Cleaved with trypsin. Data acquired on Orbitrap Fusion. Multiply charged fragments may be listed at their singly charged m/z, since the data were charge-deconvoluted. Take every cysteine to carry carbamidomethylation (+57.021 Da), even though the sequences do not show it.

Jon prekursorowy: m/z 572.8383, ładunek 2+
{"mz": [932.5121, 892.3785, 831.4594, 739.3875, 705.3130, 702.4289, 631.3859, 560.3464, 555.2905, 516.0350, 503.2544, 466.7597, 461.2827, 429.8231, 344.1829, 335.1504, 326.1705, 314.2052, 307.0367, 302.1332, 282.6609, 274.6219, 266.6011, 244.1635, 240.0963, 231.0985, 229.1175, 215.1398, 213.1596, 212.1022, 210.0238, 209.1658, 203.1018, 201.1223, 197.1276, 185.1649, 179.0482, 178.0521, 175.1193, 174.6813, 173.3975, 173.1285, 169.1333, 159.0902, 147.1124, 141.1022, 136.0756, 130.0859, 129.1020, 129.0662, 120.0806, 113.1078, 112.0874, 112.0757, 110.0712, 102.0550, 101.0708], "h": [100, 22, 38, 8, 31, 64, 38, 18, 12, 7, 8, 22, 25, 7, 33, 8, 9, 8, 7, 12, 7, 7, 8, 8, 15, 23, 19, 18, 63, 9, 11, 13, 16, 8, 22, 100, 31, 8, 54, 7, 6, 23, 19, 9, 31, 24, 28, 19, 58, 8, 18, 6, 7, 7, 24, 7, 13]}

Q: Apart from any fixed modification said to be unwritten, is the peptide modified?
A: No reportable modification.

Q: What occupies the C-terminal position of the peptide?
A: Arginine (R)

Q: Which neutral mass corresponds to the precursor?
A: Computed: 1143.662 Da. Method: (m/z − 1.00728) × 2.

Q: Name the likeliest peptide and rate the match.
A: VLTEAAVTGKR - confident

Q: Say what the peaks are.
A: 102.0550 is immonium E, 112.0874 is immonium R-NH3, 173.1285 is internal-VT-CO, 175.1193 is y1, 185.1649 is a2, 197.1276 is internal-LT-H2O, 201.1223 is internal-VT, 203.1018 is internal-TE-CO, 213.1596 is b2, 215.1398 is internal-LT, 231.0985 is internal-TE, 302.1332 is internal-TEA, 314.2052 is b3, 326.1705 is internal-LTE-H2O, 344.1829 is internal-LTE, 461.2827 is y4, 466.7597 is y9 2+, 560.3464 is y5, 631.3859 is y6, 702.4289 is y7, 831.4594 is y8, 932.5121 is y9

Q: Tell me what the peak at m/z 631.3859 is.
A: The peak at m/z 631.3859 comes from y6, that is, the last 6 residues (AVTGKR), charge 1+.

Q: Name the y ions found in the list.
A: y1, y4, y5, y6, y7, y8 and y9.

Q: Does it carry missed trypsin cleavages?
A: Count: 1. Location: after K10.